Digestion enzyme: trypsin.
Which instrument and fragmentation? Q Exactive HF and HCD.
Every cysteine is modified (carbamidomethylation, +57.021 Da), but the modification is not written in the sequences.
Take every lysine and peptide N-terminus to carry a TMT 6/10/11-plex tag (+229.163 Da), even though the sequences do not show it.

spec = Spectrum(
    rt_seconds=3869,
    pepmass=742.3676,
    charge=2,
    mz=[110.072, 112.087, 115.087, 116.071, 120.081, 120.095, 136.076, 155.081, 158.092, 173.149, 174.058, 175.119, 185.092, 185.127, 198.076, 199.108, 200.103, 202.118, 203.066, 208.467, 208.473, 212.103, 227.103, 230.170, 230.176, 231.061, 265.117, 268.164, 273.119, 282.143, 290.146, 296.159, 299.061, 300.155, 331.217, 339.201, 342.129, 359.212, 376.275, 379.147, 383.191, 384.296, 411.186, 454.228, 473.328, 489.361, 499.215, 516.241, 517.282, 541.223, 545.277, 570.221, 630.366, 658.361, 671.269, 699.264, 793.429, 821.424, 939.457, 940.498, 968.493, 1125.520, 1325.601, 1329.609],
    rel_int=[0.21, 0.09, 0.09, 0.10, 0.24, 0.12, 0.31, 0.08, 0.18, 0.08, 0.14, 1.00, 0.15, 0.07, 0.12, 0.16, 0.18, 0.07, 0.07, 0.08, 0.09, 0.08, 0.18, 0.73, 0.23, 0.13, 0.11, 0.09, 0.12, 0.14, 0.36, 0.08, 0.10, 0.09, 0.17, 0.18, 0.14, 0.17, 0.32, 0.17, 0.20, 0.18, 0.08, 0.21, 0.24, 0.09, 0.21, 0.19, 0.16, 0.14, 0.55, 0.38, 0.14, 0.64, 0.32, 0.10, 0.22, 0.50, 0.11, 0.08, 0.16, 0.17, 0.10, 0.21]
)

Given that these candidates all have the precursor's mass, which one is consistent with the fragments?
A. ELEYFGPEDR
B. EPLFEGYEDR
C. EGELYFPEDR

C

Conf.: high
Peak labels:
ion	m/z
y1 +R	175.119
y2 +D	290.146
y4 +PE	516.241
y7 +LYF	939.457
y9 +GE	1125.520
b1 +E	359.212
b3 +GE	545.277
b4 +L	658.361
b5 +Y	821.424
b6 +F	968.493
y1-NH3	158.092
y2-NH3	273.119
y4-NH3	499.215
a1	331.217
a3	517.282
a4	630.366
a5	793.429
a6	940.498
PE-CO internal	199.108
PE internal	227.103
GEL-H2O internal	282.143
GEL internal	300.155
PED internal	342.129
imm R-NH3	112.087
imm F	120.081
imm Y	136.076
intact tag	230.170